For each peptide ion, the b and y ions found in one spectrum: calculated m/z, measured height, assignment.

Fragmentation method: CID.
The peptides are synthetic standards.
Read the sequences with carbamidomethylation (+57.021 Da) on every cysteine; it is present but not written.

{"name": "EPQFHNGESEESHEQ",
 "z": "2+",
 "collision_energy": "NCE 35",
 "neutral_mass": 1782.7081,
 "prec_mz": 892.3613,
 "mz": [810.35,827.84,819.33,1145.43,845.33,500.21,1031.39,779.31,1282.49,715.28,629.25,413.18,754.81,1284.51,641.75,1429.56,939.40,758.30,639.29,1155.47,1371.54,974.37,753.33,1026.43,1508.60,276.12,642.76,502.23,355.16,516.20,1557.62,578.24,1637.65],
 "relInt": [999,501,238,218,177,150,148,144,143,84,78,78,72,64,56,53,45,35,32,27,22,21,20,13,12,10,7,7,5,4,2,2,1],
 "assignment": ["b7+","y14++","b14++","y10+","y7+","y4+","y9+","y13++","y11+","y12++","y5+","y3+","b13++","b11+","y11++","y12+","b8+","y6+","b5+","b10+","b12+","y8+","b6+","b9+","b13+","y2+","b11++","b4+","b3+","y9++","y13+","b10++","b14+"]}

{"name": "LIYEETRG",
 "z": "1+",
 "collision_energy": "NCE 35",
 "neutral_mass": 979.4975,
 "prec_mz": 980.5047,
 "mz": [905.47,333.19,462.23,754.34,519.28,648.32,591.27,867.42,749.37,390.24],
 "relInt": [999,614,497,161,135,121,109,94,85,71],
 "assignment": ["b7+","y3+","y4+","y6+","b4+","b5+","y5+","y7+","b6+","b3+"]}

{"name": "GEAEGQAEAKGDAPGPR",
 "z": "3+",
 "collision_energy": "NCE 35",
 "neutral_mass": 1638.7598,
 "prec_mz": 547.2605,
 "mz": [727.36,691.84,627.32,187.07,426.25,434.74,387.15,258.11,499.26,669.33,598.80,497.28,534.78,607.77,572.23,572.25,399.22,213.63,772.31,514.74,643.27,843.35,612.31,329.19,444.17,1214.53,249.15,656.29,868.46,272.17,797.43,1028.46,1068.54,1143.49,335.17,971.44,997.51,1196.60,175.12,733.33],
 "relInt": [999,554,451,128,104,97,76,64,59,57,54,53,51,50,49,49,30,23,18,17,16,16,14,11,7,6,4,3,3,2,2,2,1,1,1,1,1,1,1,1],
 "assignment": ["y15++","y14++","y13++","b2+","y4+","y9++","b4+","b3+","y10++","y7+","y12++","y5+","y11++","b13++","b6+","b12++","y8++","y4++","b8+","b11++","b7+","b9+","y6+","y3+","b5+","b13+","y5++","b14++","y9+","y2+","y8+","b11+","y11+","b12+","y7++","b10+","y10+","y12+","y1+","b16++"]}

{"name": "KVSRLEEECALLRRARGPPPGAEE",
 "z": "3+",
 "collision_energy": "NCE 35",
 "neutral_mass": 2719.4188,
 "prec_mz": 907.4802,
 "mz": [875.46,842.47,971.52,1004.51,713.43,939.98,753.34,696.32,599.27,795.45,980.48,792.93,1125.57,984.55,1013.06,759.93,568.79,1061.59,471.30,1296.67,502.21,1136.58,1158.64,703.39,1203.62,909.44,658.34,1428.75,584.39,1187.15,1069.03,1202.58,1315.67,1131.55,1222.67,357.22,1405.77,566.28,315.20,455.22,1110.11,1584.85,486.26,277.10,405.16,292.70,1292.68,1518.85,348.14],
 "relInt": [999,481,333,308,291,287,224,223,183,183,172,169,158,157,113,80,76,65,63,62,59,57,55,50,45,37,34,33,27,26,23,22,19,17,16,16,15,12,11,11,11,10,8,6,6,4,4,3,3],
 "assignment": ["y16++","b7+","b8+","y18++","b6+","y17++","y8+","y7+","y6+","y15++","y10+","b13++","y20++","b16++","b17++","y14++","y11++","b18++","b4+","y23++","y5+","y11+","b20++","y13++","y21++","y9+","b11++","b12+","b5+","b21++","y19++","b10+","b11+","b9+","b22++","b6++","y13+","b9++","b3+","y9++","b19++","b13+","b8++","y2+","y4+","b5++","y12+","y14+","y3+"]}

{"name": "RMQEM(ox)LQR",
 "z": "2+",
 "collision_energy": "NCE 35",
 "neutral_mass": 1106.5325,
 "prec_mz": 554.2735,
 "mz": [545.25,410.70,476.22,175.12,692.34,288.15,933.43,467.22,820.40,303.18,416.21,416.26,805.37,951.44,563.30,273.13,282.15],
 "relInt": [999,184,138,132,49,48,43,23,21,19,18,18,12,11,7,5,4],
 "assignment": ["b4+","y6++","y7++","y1+","y5+","b2+","b7+","b7++","y6+","y2+","b3+","y3+","b6+","y7+","y4+","b4++","y4++"]}

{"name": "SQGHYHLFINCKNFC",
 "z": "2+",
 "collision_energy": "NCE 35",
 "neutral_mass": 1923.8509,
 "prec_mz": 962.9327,
 "mz": [873.91,758.35,1083.54,823.38,855.39,842.33,800.38,1102.48,919.42,1197.58,710.30,728.29,826.88,970.45,743.36,1485.71,1215.56,573.24,1352.62,568.25,410.18,1515.69,955.41,679.31,326.12,1357.61,608.29,440.16,599.29,542.27,676.82,478.21,1599.75,1709.77,412.20],
 "relInt": [999,884,510,443,375,332,322,302,279,249,207,185,172,167,166,159,149,126,123,122,98,79,77,60,55,55,50,50,47,42,32,23,13,13,12],
 "assignment": ["b14++","y11++","b9+","b7+","y13++","y6+","b13++","y8+","y14++","b10+","b6+","y5+","y12++","b8+","b12++","b12+","y9+","b5+","y10+","y4+","b4+","y11+","y7+","b11++","y2+","b11+","y9++","y3+","b10++","b9++","y10++","y7++","b13+","y13+","b7++"]}

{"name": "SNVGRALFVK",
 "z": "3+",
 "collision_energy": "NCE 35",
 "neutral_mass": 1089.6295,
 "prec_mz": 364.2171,
 "mz": [445.28,395.75,202.08,393.25,502.31,358.17,301.15,506.33,253.67,349.70,577.37,147.11,367.24,246.18,197.13,257.64,293.16,472.77,289.19,423.24,514.27,585.31,698.39,123.59,845.46,733.47,790.49],
 "relInt": [999,643,209,140,58,57,55,21,20,15,15,15,14,14,13,11,8,6,4,4,2,2,1,1,1,1,1],
 "assignment": ["y8++","y7++","b2+","y3+","y9++","b4+","b3+","y4+","y4++","b7++","y5+","y1+","y6++","y2+","y3++","b5++","b6++","b9++","y5++","b8++","b5+","b6+","b7+","y2++","b8+","y6+","y7+"]}

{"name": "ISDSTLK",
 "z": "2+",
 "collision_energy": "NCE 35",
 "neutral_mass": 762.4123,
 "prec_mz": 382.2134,
 "mz": [650.34,563.30,201.12,147.11,504.23,260.20,448.28,617.31,316.15,361.24,325.67,403.18,282.16,224.64],
 "relInt": [999,816,308,122,114,73,73,54,44,39,27,16,14,6],
 "assignment": ["y6+","y5+","b2+","y1+","b5+","y2+","y4+","b6+","b3+","y3+","y6++","b4+","y5++","y4++"]}

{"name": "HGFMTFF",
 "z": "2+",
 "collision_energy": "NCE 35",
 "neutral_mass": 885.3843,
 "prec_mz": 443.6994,
 "mz": [721.31,166.09,574.24,313.15,361.16,473.20,414.20,342.16,545.24,195.09,237.10],
 "relInt": [999,343,154,125,45,32,24,1,1,1,1],
 "assignment": ["b6+","y1+","b5+","y2+","b6++","b4+","y3+","b3+","y4+","b2+","b4++"]}

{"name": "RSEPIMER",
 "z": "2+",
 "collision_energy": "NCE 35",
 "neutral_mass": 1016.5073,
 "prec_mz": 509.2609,
 "mz": [422.21,714.36,843.40,470.24,304.16,175.12,244.14,292.16,861.41,774.38,435.20,645.34,431.21,323.17,373.18,583.32],
 "relInt": [999,768,581,435,396,295,252,223,205,165,145,142,137,84,68,51],
 "assignment": ["b7++","b6+","b7+","b4+","y2+","y1+","b2+","b5++","y7+","y6+","y3+","y5+","y7++","y5++","b3+","b5+"]}

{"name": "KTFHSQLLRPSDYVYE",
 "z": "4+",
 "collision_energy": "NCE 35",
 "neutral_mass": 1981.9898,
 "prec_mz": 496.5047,
 "mz": [836.94,787.41,311.12,148.06,478.27,618.97,688.28,410.19,432.58,604.85,627.82,585.29,556.32,573.26,648.36,601.31,536.27,571.28,377.22,201.11,421.73,705.88,365.19,691.85,301.16,243.79,281.49,775.31,371.22,735.37,514.74,514.28,729.37,319.18,189.11,230.15,877.43,872.37,918.48,1111.64,842.45,172.10,955.54],
 "relInt": [999,437,144,72,63,36,23,16,15,13,12,10,7,7,7,6,6,5,5,5,5,5,5,4,3,3,3,3,3,3,3,3,2,2,1,1,1,1,1,1,1,1,1],
 "assignment": ["b14++","b13++","y2+","y1+","b8++","y15+++","y5+","y3+","b11+++","b10++","y10++","y14+++","b9++","y4+","b11++","b5+","y13+++","y9++","b3+","b5+++","b7++","b12++","b6++","y11++","b5++","b6+++","b7+++","y6+","b9+++","y12++","y8++","b4+","b6+","b8+++","b3++","b2+","y14++","y7+","b15++","b9+","b7+","b4+++","b8+"]}

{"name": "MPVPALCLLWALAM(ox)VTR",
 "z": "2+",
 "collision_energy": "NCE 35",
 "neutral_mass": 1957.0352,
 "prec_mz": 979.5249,
 "mz": [815.94,963.51,777.43,1630.88,593.31,706.39,865.48,1349.71,995.54,522.27,595.34,1076.59,1365.74,1181.62,482.26,1189.68,328.17,1462.79,767.42,609.34,769.37,882.46,496.26,425.22,1682.88,1252.66,1729.95,1783.93,1436.78,375.24,1533.83,675.36,1583.81,276.17],
 "relInt": [999,930,888,607,604,522,519,417,367,301,234,233,232,227,222,207,205,203,176,154,145,141,140,114,111,104,102,89,78,76,50,48,28,26],
 "assignment": ["y14++","y8+","y7+","y14+","y5+","y6+","y15++","y11+","b9+","y4+","y10++","y9+","b12+","b10+","y8++","y10+","b3+","y12+","y13++","b6+","b7+","b8+","b5+","b4+","b15+","b11+","y15+","b16+","b13+","y3+","y13+","y11++","b14+","y2+"]}

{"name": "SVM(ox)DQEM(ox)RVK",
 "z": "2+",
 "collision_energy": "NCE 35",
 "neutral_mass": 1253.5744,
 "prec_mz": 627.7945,
 "mz": [806.42,534.74,449.17,549.32,1108.48,921.45,554.74,403.71,678.36,402.28,706.27,505.21,1068.48,461.23,1009.41,246.18,584.28,334.14,577.23,187.11,853.31],
 "relInt": [999,893,549,468,331,312,264,248,198,188,180,139,124,122,120,90,74,70,68,58,18],
 "assignment": ["y6+","y8++","b4+","y4+","b9+","y7+","b9++","y6++","y5+","y3+","b6+","b8++","y8+","y7++","b8+","y2+","y9++","b3+","b5+","b2+","b7+"]}